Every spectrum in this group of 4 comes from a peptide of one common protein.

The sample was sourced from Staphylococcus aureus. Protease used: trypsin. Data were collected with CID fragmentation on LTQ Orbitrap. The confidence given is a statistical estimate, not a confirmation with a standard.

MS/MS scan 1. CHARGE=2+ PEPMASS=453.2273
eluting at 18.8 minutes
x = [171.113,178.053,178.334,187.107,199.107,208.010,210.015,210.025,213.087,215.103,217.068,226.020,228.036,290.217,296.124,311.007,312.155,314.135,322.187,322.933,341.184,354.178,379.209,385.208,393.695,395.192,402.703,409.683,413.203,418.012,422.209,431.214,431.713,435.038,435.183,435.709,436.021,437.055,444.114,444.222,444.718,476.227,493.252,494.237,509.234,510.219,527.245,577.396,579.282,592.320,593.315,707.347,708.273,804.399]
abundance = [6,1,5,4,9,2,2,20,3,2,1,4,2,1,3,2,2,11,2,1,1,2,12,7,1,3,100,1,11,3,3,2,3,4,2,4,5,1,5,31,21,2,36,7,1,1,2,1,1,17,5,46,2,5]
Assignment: TPDVNGFR (confidence 0.99)
Fragment matches:
m/z 171.113: a2
m/z 187.107: internal DV-CO
m/z 199.107: b2
m/z 213.087: internal PD
m/z 215.103: internal DV
m/z 296.124: b3-H2O
m/z 312.155: internal PDV
m/z 314.135: b3
m/z 322.187: y2
m/z 354.178: y6++
m/z 379.209: y3
m/z 385.208: a4
m/z 393.695: y7-H2O++
m/z 395.192: b4-H2O
m/z 402.703: y7++
m/z 413.203: b4
m/z 444.222: precursor-H2O++
m/z 444.718: precursor-NH3++
m/z 476.227: y4-NH3
m/z 493.252: y4
m/z 509.234: b5-H2O
m/z 510.219: b5-NH3
m/z 527.245: b5
m/z 592.320: y5
m/z 707.347: y6
m/z 804.399: y7

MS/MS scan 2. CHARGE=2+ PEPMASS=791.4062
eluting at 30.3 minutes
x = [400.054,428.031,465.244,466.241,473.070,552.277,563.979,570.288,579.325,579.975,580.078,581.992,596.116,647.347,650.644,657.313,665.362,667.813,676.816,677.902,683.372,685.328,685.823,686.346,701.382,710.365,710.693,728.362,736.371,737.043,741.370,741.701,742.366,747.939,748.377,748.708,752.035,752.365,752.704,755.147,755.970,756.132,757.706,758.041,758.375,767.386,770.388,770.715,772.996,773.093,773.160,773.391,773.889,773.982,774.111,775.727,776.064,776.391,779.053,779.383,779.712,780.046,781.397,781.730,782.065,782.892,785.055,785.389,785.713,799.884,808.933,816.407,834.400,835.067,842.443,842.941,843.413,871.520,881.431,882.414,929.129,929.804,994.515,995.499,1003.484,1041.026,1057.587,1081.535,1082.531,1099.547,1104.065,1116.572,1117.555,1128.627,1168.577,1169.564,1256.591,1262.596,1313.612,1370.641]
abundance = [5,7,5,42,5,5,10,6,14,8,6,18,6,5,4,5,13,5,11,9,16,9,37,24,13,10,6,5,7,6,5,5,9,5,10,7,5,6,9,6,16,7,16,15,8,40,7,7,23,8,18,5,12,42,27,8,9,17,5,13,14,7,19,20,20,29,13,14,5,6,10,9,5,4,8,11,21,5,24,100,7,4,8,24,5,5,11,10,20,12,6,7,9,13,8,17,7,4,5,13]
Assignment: VLGGSSSINGMIYQR (confidence 0.99)
Fragment matches:
m/z 466.241: y3
m/z 570.288: b7-H2O
m/z 579.325: y4
m/z 676.816: y13-NH3++
m/z 683.372: b8-H2O
m/z 685.328: y13++
m/z 701.382: b8
m/z 710.365: y5
m/z 767.386: y6
m/z 782.892: precursor-NH3++
m/z 881.431: y7
m/z 994.515: y8
m/z 1003.484: b11
m/z 1099.547: b12-NH3
m/z 1116.572: b12
m/z 1168.577: y10
m/z 1262.596: b13-NH3

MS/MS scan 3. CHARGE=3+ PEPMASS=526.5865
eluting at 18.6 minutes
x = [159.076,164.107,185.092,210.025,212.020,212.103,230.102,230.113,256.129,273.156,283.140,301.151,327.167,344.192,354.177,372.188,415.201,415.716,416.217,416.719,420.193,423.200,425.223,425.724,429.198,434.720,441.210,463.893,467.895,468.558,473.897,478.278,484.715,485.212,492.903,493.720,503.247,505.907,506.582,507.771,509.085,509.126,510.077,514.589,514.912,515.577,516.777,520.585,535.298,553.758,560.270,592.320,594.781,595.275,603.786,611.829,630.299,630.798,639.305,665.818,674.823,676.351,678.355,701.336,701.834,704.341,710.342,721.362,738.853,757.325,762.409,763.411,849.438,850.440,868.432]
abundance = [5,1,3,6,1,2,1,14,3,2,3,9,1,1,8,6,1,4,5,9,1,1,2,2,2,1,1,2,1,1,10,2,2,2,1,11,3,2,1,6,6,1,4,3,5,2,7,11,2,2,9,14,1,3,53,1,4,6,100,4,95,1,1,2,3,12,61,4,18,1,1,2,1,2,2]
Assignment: TGAAASNHFEGGGFVR (confidence 0.99)
Fragment matches:
m/z 159.076: b2
m/z 212.103: b3-H2O
m/z 230.113: b3
m/z 273.156: a4
m/z 283.140: b4-H2O
m/z 301.151: b4
m/z 344.192: a5
m/z 354.177: b5-H2O
m/z 372.188: b5
m/z 420.193: b9-H2O++
m/z 429.198: b9++
m/z 434.720: y8++
m/z 441.210: b6-H2O
m/z 473.897: y14+++
m/z 478.278: y4
m/z 484.715: b10-H2O++
m/z 492.903: y15+++
m/z 493.720: b10++
m/z 503.247: y9++
m/z 520.585: precursor-H2O+++
m/z 535.298: y5
m/z 560.270: y10++
m/z 592.320: y6
m/z 594.781: y11-H2O++
m/z 595.275: y11-NH3++
m/z 603.786: y11++
m/z 630.299: y12-H2O++
m/z 630.798: y12-NH3++
m/z 639.305: y12++
m/z 665.818: y13-H2O++
m/z 674.823: y13++
m/z 701.336: y14-H2O++
m/z 701.834: y14-NH3++
m/z 704.341: y7-NH3
m/z 710.342: y14++
m/z 721.362: y7
m/z 738.853: y15++
m/z 868.432: y8

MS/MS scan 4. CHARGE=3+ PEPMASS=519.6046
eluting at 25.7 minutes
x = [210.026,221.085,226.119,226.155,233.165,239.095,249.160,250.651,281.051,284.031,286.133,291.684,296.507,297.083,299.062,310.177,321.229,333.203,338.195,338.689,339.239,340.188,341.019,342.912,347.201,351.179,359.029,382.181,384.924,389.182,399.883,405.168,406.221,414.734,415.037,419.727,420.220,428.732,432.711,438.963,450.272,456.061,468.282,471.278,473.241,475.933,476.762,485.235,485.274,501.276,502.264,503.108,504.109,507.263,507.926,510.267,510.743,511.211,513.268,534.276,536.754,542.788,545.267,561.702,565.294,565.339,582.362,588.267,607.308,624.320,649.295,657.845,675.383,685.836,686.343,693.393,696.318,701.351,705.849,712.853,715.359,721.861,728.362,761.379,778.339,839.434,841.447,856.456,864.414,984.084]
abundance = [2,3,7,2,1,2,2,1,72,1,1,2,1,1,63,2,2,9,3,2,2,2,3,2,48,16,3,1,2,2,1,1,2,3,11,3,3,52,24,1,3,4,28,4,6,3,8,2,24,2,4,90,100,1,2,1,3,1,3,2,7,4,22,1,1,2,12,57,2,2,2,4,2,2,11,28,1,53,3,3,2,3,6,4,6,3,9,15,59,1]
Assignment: KPLEPQYIDYYK (confidence 0.99)
Fragment matches:
m/z 226.119: internal PQ
m/z 226.155: b2
m/z 310.177: y2
m/z 321.229: b3-H2O
m/z 338.195: b6-H2O++
m/z 338.689: b6-NH3++
m/z 339.239: b3
m/z 340.188: internal PLE
m/z 347.201: b6++
m/z 351.179: y5++
m/z 389.182: internal PQY
m/z 419.727: b7-H2O++
m/z 420.220: b7-NH3++
m/z 428.732: b7++
m/z 432.711: y6++
m/z 450.272: b4-H2O
m/z 468.282: b4
m/z 473.241: y3
m/z 476.762: b8-NH3++
m/z 485.274: b8++
m/z 502.264: internal PQYI
m/z 534.276: b9-NH3++
m/z 536.754: y8-NH3++
m/z 542.788: b9++
m/z 545.267: y8++
m/z 565.294: internal PLEPQ
m/z 565.339: b5
m/z 588.267: y4
m/z 624.320: b10++
m/z 675.383: b6-H2O
m/z 693.393: b6
m/z 701.351: y5
m/z 705.849: b11++
m/z 728.362: internal PLEPQY
m/z 839.434: b7-NH3
m/z 856.456: b7
m/z 864.414: y6

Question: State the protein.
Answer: Oxygen-dependent choline dehydrogenase (betA, P60336).

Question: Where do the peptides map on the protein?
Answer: VLGGSSSINGMIYQR (89-103), TPDVNGFR (179-186), TGAAASNHFEGGGFVR (337-352), KPLEPQYIDYYK (540-551).

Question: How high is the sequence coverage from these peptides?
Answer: Coverage 9% (51/569 residues).